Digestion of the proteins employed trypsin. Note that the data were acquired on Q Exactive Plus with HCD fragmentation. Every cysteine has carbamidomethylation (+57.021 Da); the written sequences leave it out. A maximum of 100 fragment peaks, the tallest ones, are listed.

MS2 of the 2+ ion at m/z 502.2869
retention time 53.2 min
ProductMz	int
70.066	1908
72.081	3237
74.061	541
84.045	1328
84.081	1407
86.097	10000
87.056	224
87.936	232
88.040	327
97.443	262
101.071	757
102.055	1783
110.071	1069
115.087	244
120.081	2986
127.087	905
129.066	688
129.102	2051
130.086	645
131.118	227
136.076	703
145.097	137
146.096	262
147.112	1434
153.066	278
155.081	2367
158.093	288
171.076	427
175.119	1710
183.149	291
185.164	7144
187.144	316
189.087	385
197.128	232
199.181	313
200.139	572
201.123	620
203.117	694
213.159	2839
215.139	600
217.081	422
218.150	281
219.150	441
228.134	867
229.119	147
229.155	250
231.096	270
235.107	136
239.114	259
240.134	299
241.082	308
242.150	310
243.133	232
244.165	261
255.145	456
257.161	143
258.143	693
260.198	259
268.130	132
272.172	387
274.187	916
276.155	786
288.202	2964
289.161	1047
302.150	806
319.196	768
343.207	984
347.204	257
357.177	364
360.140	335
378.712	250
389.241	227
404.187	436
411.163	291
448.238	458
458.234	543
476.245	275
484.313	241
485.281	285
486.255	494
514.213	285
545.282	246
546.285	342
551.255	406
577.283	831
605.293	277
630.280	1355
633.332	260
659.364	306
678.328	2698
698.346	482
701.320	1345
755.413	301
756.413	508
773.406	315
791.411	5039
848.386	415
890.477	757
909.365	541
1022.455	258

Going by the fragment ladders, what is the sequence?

The precursor at m/z 502.2869 with charge 2+ has a neutral mass of 1002.559 Da.

The y series goes from the C-terminus, and its starting value is water plus a proton (19.018):
y1 147.112: +128.094 = K
y2 218.150: +71.038 = A
y3 319.196: +101.046 = T
y4 448.238: +129.042 = E
y5 577.283: +129.045 = E
y6 678.328: +101.045 = T
y7 791.411: +113.083 = L/I
y8 890.477: +99.066 = V
MH+ - last y ion: 113.09 = L/I

With a calculated mass of 1002.560 Da, LVITEETAK is the matched peptide. The ladders do not distinguish L from I.

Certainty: secure, 99%
Labelled peaks: immonium V 72.081; immonium T 74.061; immonium E-H2O 84.045; immonium K-NH3 84.081; immonium L/I 86.097; immonium E 102.055; y1-H2O 129.102; y1-NH3 130.086; y1 147.112; a2 185.164; internal IT-CO 187.144; internal IT-H2O 197.128; y2-H2O 200.139; y2-NH3 201.123; b2 213.159; internal IT 215.139; y2 218.150; internal TE 231.096; y3 319.196; internal TEE 360.140; y4 448.238; y5 577.283; y6 678.328; y7-H2O 773.406; y7 791.411; y8 890.477